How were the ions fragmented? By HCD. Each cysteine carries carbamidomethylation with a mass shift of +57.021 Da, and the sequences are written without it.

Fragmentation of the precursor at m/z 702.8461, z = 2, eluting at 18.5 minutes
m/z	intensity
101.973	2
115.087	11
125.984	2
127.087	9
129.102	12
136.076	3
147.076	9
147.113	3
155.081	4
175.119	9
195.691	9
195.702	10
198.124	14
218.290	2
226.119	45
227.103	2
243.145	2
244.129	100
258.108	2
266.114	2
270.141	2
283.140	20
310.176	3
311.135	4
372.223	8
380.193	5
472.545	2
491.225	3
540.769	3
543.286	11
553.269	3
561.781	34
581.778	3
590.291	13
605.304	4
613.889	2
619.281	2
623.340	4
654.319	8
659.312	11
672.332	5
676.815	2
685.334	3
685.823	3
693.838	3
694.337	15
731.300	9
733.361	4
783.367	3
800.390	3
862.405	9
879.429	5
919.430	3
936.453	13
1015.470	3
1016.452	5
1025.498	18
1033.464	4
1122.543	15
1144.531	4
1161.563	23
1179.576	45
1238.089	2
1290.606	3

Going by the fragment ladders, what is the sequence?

Converting the precursor at m/z 702.8461 (2+) to neutral mass gives 1403.678 Da.

y series | from C-terminus | start H2O + H+ (19.018):
y1 147.076: +128.058 = Q
y2 244.129: +97.053 = P
y3 372.223: +128.094 = K
y5 543.286: +171.063 = maybe G + N; order not shown
y6 672.332: +129.046 = E
y7 800.390: +128.058 = Q
y9 1025.498: +225.108 = maybe P + Q; order not shown
y10 1122.543: +97.045 = P
y11 1179.576: +57.033 = G
From: last y ion; to: whole peptide (MH+); difference: 225.11 = maybe P + Q; order not shown

Series: b; read from: N-terminus; start: a proton (1.007):
b2 226.119: +225.112 = maybe P + Q; order not shown
b3 283.140: +57.021 = G
b4 380.193: +97.053 = P
b6 605.304: +225.111 = maybe P + Q; order not shown
b7 733.361: +128.057 = Q
b8 862.405: +129.044 = E
b9 919.430: +57.025 = G
b10 1033.464: +114.034 = N
b11 1161.563: +128.099 = K
End of the b ladder to MH+ - H2O: 225.11 = maybe P + Q; order not shown

What the steps support is <gap 225.112>GP<gap 225.111>QEGNKPQ; they leave the rest open.

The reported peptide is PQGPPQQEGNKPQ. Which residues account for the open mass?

225.112 = PQ (calculated 225.111)
225.111 = PQ (calculated 225.111)
Calculated mass 1403.679 Da; observed 1403.678 Da.

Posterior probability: 99%
Fragment annotation: 244.129 -> y2; 1179.576 -> y11; 226.119 -> b2; 561.781 -> y10 2+; 1161.563 -> b11; 283.140 -> b3; 1025.498 -> y9; 694.337 -> parent-NH3 2+; 1122.543 -> y10; 198.124 -> a2; 590.291 -> y11 2+; 543.286 -> y5; 147.076 -> y1; 127.087 -> GP-CO internal; 862.405 -> b8; 372.223 -> y3; 654.319 -> y12 2+; 672.332 -> y6; 1016.452 -> b10-NH3; 380.193 -> b4; 605.304 -> b6; 155.081 -> GP internal; 1033.464 -> b10; 733.361 -> b7; 1144.531 -> b11-NH3; 1290.606 -> y12-NH3; 553.269 -> y10-NH3 2+; 693.838 -> parent-H2O 2+; 919.430 -> b9; 783.367 -> y7-NH3; 581.778 -> y11-NH3 2+; 800.390 -> y7; 243.145 -> NK internal; 227.103 -> y2-NH3; 258.108 -> QE internal; 266.114 -> b3-NH3